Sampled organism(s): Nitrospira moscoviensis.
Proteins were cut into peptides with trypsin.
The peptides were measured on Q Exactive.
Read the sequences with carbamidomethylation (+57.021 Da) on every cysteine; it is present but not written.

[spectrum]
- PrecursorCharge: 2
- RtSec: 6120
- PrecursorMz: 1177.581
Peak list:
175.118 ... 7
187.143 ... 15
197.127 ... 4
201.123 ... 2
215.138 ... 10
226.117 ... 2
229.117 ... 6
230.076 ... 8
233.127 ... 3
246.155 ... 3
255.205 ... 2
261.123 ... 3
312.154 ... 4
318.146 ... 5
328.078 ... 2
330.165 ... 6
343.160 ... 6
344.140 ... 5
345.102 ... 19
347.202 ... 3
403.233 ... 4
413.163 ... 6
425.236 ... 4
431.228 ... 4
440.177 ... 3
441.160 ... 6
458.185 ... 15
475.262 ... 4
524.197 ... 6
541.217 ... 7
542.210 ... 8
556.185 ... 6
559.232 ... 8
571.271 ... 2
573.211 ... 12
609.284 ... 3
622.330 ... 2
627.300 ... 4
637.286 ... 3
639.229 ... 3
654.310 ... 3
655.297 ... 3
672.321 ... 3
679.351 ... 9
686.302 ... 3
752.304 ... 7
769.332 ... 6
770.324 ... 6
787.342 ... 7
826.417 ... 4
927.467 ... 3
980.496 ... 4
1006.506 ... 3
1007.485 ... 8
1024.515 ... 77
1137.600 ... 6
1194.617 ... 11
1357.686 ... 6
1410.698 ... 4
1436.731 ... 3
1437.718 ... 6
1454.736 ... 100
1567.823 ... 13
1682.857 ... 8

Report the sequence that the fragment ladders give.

With m/z 1177.581 and charge 2+, the precursor has a neutral mass of 2353.147 Da.

From the C-terminus, the y series, with water plus one proton (19.018) as its origin:
y1 175.118: +156.100 = R
y2 246.155: +71.037 = A
y3 347.202: +101.047 = T
y4 475.262: +128.060 = Q
y5 622.330: +147.068 = F
y6 679.351: +57.021 = G
y7 826.417: +147.066 = F
y8 927.467: +101.050 = T
y9 1024.515: +97.048 = P
y10 1137.600: +113.085 = L/I
y11 1194.617: +57.017 = G
y12 1357.686: +163.069 = Y
y13 1454.736: +97.050 = P
y14 1567.823: +113.087 = L/I
y15 1682.857: +115.034 = D
What remains between the final y ion and the whole peptide (MH+)? 671.30 = an unread stretch

b series, N-terminal residue first, counted from a proton (1.007):
b2 215.138: +214.131 = possibly L/I + T
b3 330.165: +115.027 = D
b5 559.232: +229.067 = possibly D + N
b6 672.321: +113.089 = L/I
b7 787.342: +115.021 = D

These singly charged ions give only part of the sequence: [gap 214.131]D[gap 229.067]LDLPYGLPTFGFQTAR. Read L as L or I.

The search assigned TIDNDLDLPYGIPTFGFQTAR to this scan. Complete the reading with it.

214.131 = TI (calculated 214.132)
229.067 = ND (calculated 229.070)
Its calculated mass is 2353.159 Da, and the precursor gives 2353.147.

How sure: confident
Fragment assignments:
175.118 → y1
246.155 → y2
347.202 → y3
475.262 → y4
622.330 → y5
679.351 → y6
826.417 → y7
927.467 → y8
1024.515 → y9
1137.600 → y10
1194.617 → y11
1357.686 → y12
1454.736 → y13
1567.823 → y14
1682.857 → y15
215.138 → b2
330.165 → b3
559.232 → b5
672.321 → b6
787.342 → b7
1006.506 → y9-H2O
1007.485 → y9-NH3
1436.731 → y13-H2O
1437.718 → y13-NH3
197.127 → b2-H2O
312.154 → b3-H2O
541.217 → b5-H2O
542.210 → b5-NH3
654.310 → b6-H2O
655.297 → b6-NH3
769.332 → b7-H2O
770.324 → b7-NH3
187.143 → a2
201.123 → int ID-CO
229.117 → int ID
230.076 → int DN
233.127 → int PY-CO
261.123 → int PY
318.146 → int PYG
343.160 → int IDN
345.102 → int DND
431.228 → int LPYG
458.185 → int IDND